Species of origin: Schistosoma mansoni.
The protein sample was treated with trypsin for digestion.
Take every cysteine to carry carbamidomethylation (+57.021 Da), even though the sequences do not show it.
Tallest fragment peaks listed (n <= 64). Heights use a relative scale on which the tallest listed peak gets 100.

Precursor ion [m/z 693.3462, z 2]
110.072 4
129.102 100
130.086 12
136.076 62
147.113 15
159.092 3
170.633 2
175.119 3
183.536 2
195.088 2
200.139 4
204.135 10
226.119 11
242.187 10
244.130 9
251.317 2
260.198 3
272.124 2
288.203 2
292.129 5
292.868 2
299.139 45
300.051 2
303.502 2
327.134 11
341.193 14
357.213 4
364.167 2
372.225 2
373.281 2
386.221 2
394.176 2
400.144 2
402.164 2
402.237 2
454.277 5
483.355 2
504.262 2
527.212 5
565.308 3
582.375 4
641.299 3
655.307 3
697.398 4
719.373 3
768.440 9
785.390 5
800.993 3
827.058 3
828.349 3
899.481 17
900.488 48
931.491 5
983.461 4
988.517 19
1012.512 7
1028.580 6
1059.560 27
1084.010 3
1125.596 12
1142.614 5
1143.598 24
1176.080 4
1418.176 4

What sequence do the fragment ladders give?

Precursor m/z 693.3462, charge 2+, neutral mass 1384.678 Da.

y ladder (C-terminus first), start = water + proton (19.018):
y1 147.113: +128.095 = K
y2 204.135: +57.022 = G
y3 341.193: +137.058 = H
y4 454.277: +113.084 = L/I
y5 582.375: +128.098 = K
y6 697.398: +115.023 = D
y7 768.440: +71.042 = A
y8 931.491: +163.051 = Y
y9 988.517: +57.026 = G
y10 1059.560: +71.043 = A
Gap from the last y ion to MH+: 326.13 = perhaps Y + Y

Together the steps give <326.13>AGYADKLHGK, with each open stretch written as its mass. Read L as L or I.

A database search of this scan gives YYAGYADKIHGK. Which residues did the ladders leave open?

326.13: YY, 326.127 by calculation
The peptide's calculated mass is 1384.678 Da.

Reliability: 0.99
Explained peaks: {"y_1-H2O": 129.102, "Imm-Y": 136.076, "a_2": 299.139, "y_10": 1059.560, "y_9": 988.517, "y_1": 147.113, "y_3": 341.193, "y_1-NH3": 130.086, "b_2": 327.134, "y_2": 204.135, "internal KI": 242.187, "internal DK": 244.130, "y_7": 768.440, "internal YAG": 292.129, "y_4": 454.277, "y_8": 931.491, "internal DKI": 357.213, "y_6": 697.398, "y_5": 582.375, "Imm-H": 110.072, "internal HG": 195.088}